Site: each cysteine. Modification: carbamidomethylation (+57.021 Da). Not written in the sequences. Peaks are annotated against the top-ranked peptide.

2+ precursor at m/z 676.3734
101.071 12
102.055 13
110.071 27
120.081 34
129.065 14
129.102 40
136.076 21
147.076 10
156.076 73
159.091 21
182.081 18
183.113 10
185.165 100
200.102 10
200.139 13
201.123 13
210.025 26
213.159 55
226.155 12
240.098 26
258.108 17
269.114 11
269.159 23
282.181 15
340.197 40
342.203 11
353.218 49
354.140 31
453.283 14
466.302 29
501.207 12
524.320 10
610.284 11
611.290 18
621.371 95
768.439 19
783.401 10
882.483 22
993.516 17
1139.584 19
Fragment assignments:
m/z 156.076: y1 +H
m/z 269.159: y2 +I
m/z 340.197: y3 +A
m/z 453.283: y4 +I
m/z 524.320: y5 +A
m/z 621.371: y6 +P
m/z 768.439: y7 +F
m/z 882.483: y8 +N
m/z 1139.584: y10 +EQ
m/z 213.159: b2 +LV
m/z 342.203: b3 +E
m/z 993.516: y9-NH3
m/z 185.165: a2
m/z 240.098: int(EQ-H2O)
m/z 258.108: int(EQ)
m/z 282.181: int(PAI)
m/z 353.218: int(PAIA)
m/z 466.302: int(PAIAI)
m/z 101.071: Imm-Q
m/z 102.055: Imm-E
m/z 110.071: Imm-H
m/z 120.081: Imm-F
ID: LVEQNFPAIAIH (confident)
Formula: C63H98N16O17
Calculated monoisotopic mass: 1350.7296 Da
Mass error: +2.0 ppm
Share of listed intensity explained: 70%
Cleavages seen: 10 of 11
Peptide ends: one end was not made by the enzyme

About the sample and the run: Material from Homo sapiens was analysed. Sample conditions: material: prefrontal cortex, sarkosyl-insoluble filament extract; clinical group: FTLD-TDP type C; extract: sarkosyl-insoluble, chymotrypsin digest; fraction: 1. The proteins underwent chymotrypsin digestion. Acquired on Q Exactive Plus with HCD.